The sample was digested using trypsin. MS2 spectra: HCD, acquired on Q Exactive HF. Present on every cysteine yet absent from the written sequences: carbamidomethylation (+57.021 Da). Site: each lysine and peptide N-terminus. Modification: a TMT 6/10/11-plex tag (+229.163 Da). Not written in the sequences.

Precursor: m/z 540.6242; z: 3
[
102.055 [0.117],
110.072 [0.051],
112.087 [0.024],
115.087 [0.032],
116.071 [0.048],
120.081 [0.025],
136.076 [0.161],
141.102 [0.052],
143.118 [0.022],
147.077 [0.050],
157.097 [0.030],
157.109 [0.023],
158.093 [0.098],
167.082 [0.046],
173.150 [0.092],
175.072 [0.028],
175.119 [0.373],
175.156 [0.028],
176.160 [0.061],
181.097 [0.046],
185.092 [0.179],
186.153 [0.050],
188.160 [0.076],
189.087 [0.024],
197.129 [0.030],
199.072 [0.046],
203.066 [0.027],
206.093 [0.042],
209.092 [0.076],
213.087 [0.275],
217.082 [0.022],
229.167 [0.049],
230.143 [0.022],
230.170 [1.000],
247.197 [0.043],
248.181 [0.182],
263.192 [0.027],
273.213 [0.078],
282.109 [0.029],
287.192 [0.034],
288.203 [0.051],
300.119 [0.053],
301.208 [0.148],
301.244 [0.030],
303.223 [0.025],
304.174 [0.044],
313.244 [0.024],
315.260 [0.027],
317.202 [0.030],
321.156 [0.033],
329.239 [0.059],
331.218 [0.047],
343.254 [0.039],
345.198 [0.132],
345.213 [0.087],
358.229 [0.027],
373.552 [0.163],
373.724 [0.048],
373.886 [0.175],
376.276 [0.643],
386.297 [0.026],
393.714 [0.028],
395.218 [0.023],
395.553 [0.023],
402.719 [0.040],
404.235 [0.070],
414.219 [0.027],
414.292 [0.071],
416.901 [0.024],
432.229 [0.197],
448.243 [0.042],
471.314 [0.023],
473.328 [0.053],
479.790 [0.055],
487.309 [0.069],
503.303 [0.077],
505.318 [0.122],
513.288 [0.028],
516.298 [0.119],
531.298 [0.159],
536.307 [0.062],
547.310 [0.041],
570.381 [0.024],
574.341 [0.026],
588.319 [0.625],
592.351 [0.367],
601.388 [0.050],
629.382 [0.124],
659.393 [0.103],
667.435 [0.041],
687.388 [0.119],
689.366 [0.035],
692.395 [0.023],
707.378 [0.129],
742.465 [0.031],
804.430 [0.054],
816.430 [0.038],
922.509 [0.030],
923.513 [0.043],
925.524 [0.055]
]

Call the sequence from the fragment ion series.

Converting the precursor at m/z 540.6242 (3+) to neutral mass gives 1618.851 Da.

y series, read from the C-terminus, beginning at water plus a proton (19.018):
y1 376.276: +357.258 = K(+229.16)
y2 505.318: +129.042 = E
y3 592.351: +87.033 = S
y4 707.378: +115.027 = D
y5 804.430: +97.052 = P
From the last y ion to the intact peptide (MH+): 815.43 = a gap, left open

We read the b series from the N-terminus, starting from a proton (1.007):
b1 345.198: +344.191 = D with the terminal +229.16
b2 432.229: +87.031 = S
b3 531.298: +99.069 = V
b4 588.319: +57.021 = G
b5 687.388: +99.069 = V
b6 816.430: +129.042 = E

For the matched peptide, DSVGVEPDSEK, the calculated mass is 1618.846 Da.

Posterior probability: 99%
Peak identities: 376.28 y1, 505.32 y2, 592.35 y3, 707.38 y4, 804.43 y5, 402.72 y5(2+), 345.20 b1, 432.23 b2, 531.30 b3, 588.32 b4, 687.39 b5, 816.43 b6, 487.31 y2-H2O, 574.34 y3-H2O, 689.37 y4-H2O, 393.71 y5-H2O(2+), 414.22 b2-H2O, 513.29 b3-H2O, 317.20 a1, 404.24 a2, 503.30 a3, 659.39 a5, 282.11 internal-PDS-H2O, 300.12 internal-PDS, 102.06 E immonium, 230.17 tag ion